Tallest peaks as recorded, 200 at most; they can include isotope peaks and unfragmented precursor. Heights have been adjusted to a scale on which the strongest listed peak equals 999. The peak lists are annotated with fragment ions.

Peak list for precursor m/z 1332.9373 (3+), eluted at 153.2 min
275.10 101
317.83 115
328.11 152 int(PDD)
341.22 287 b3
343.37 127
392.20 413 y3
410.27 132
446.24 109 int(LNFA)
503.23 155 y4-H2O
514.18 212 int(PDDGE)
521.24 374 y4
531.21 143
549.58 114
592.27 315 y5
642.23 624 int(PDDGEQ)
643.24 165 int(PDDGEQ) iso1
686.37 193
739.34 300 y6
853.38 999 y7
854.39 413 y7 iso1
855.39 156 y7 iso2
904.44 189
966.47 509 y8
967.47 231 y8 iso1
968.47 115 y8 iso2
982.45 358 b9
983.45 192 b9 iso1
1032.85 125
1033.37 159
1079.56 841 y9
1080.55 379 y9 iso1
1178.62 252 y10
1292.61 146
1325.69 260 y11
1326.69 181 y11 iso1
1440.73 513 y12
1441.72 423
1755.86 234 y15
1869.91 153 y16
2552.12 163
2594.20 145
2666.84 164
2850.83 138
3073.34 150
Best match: NILPDDGEQPEGSEEMTGDINDSIDFVLLNFAEMNK
Posterior probability: 0.90
Runners-up: n/a
PTMs: none
Molecular formula: C170H262N42O65S2
Share of listed intensity explained: 77%
Cleavages seen: 14 of 35
Protein: Vacuolar protein sorting-associated protein 35 (VPS35, A0A671U9A4)
Organism: Sparus aurata
Neutral mass: 3995.790 Da
Stretches of unproven order: N1-L3, P4-Q9, P10-I20, D22-I24, M34-K36

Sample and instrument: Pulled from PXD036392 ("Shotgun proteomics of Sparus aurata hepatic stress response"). The sample material stems from Sparus aurata. Sample conditions: material: liver; trial: net handling; time: 45 days. Digestion was done with trypsin. Source instrument: Q Exactive.